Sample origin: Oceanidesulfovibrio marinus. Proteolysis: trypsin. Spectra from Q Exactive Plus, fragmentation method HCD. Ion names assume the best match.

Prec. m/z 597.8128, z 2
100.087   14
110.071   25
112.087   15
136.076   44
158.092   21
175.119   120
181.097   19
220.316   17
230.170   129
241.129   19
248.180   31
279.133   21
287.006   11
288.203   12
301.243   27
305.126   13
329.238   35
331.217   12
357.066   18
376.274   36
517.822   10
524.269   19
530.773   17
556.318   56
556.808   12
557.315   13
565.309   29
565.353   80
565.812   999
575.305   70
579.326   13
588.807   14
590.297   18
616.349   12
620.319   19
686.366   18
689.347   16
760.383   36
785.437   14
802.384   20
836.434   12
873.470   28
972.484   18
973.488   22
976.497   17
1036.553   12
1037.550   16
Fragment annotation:
y1 +R 175.119
y5 620.319
b1 +(tmt)-V 329.238
b3 +MD 575.305
b4 +N 689.347
b5 +A 760.383
b6 +L 873.470
y1-NH3 158.092
y2-NH3 305.126
y5-CH4SO 556.318
y7-CH4SO 802.384
a1 301.243
p-CH4SO²⁺ 565.812
p-H2O²⁺ 588.807
immonium R-NH3 112.087
whole tag 230.170
Shortlist:
1. (tmt)-VMDNALM(ox)R, near certain
Theoretical neutral mass: 1193.6100 Da
Mass error: +0.9 ppm
Share of listed intensity explained: 72%
Bond coverage: 6 of 7
From protein: Endonuclease MutS2 (mutS2, A0A6P1ZJC9)
Position in protein: 732-739
Neutral mass: 1193.611 Da
Order not fixed by the main ion series: M2-D3